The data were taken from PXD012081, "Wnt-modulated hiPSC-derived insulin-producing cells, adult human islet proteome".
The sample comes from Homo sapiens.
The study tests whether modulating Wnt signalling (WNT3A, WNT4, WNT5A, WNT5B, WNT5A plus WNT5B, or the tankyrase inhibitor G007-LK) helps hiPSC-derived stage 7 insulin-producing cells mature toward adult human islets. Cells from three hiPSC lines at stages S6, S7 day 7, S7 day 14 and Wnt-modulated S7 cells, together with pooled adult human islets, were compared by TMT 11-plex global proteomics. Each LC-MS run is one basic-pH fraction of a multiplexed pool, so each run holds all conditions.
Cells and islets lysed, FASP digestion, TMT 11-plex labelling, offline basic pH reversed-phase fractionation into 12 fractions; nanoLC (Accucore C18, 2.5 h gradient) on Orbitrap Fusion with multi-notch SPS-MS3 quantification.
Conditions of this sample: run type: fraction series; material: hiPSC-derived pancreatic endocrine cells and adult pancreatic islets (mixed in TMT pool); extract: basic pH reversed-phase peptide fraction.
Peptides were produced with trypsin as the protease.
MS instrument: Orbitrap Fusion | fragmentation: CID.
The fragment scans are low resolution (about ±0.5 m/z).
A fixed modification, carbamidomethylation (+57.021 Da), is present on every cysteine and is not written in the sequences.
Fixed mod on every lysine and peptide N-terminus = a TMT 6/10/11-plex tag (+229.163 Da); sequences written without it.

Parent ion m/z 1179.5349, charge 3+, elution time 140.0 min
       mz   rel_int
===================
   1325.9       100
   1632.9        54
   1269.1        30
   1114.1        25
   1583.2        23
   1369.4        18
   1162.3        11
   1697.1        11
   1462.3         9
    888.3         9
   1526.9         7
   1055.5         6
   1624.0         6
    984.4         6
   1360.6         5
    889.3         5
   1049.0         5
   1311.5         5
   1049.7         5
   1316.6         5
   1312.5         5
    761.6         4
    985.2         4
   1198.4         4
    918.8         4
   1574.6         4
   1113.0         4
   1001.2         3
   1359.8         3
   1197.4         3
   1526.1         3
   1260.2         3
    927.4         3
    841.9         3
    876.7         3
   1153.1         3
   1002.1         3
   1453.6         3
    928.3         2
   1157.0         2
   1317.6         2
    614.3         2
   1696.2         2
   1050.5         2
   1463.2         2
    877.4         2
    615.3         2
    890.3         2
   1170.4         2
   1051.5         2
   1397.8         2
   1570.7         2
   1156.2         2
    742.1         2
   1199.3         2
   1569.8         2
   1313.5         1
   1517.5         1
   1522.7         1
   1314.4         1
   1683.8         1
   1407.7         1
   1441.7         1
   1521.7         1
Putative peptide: GNSYQMMDHLDCATNEENPVISGEQIVQQ
ID confidence: near certain, 99%
Modified residues: only the fixed ones | Calculated mass: 3535.5857 Da | Precursor error: -0.8 ppm | Matched intensity: 11% | Source protein: Signal peptide peptidase-like 2A (SPPL2A, Q8TCT8) | Location: 492-520 | Protein's organism: Homo sapiens | Observed mass: 3535.583 Da
Peaks accounted for:
mz,ion
888.3,y8
1311.5,y12
1569.8,y14
1683.8,y15
927.4,b14++
1049.0,b16++
1162.3,b18-NH3++
1359.8,b22-H2O++
889.3,y8 M+1
1312.5,y12 M+1
1570.7,y14 M+1